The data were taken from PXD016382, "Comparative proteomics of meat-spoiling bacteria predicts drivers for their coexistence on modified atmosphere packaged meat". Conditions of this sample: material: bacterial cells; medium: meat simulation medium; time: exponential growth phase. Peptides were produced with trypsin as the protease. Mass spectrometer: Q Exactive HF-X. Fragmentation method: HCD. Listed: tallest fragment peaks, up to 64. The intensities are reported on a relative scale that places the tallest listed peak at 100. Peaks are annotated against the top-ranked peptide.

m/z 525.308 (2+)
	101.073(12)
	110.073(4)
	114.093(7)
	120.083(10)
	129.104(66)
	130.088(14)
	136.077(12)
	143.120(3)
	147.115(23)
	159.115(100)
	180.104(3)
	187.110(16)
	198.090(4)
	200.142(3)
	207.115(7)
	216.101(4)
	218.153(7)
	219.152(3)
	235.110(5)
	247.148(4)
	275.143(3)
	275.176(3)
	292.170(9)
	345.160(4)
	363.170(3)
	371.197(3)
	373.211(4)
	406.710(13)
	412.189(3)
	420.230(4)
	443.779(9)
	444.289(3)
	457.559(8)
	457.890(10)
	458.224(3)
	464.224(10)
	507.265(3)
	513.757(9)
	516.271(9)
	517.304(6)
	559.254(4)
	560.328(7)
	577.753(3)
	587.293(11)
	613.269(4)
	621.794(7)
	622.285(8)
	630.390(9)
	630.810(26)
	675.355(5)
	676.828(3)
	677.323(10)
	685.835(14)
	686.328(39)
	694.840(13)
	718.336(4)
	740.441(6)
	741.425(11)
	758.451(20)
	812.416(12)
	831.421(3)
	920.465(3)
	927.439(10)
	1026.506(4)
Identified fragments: y1 +K at 147.115 | y4 +EQL at 517.304 | y5 +L at 630.390 | y6 +Q at 758.451 | y7 2+ +K at 443.779 | b2 +YK at 292.170 | b3 +Q at 420.230 | y1-H2O at 129.104 | y1-NH3 at 130.088 | y6-H2O at 740.441 | y6-NH3 at 741.425 | b2-NH3 at 275.143 | int(QLE) at 371.197 | imm. Q at 101.073 | imm. Y at 136.077
Proposed peptide: YKQLEQLK
Estimated probability: 0.50
Other possibilities: YKQIEQLK 0.50
Leucine and isoleucine cannot be told apart here.
Precursor neutral mass: 1048.601 Da
Probably co-isolated: SVQSFVDHDREGAK, 3+, precursor 525.60. Ions: b2 at 187.110 | y2 at 218.153 | y3 at 275.176 | y6 at 675.355 | y7 at 812.416 | y8 at 927.439 | y9 at 1026.506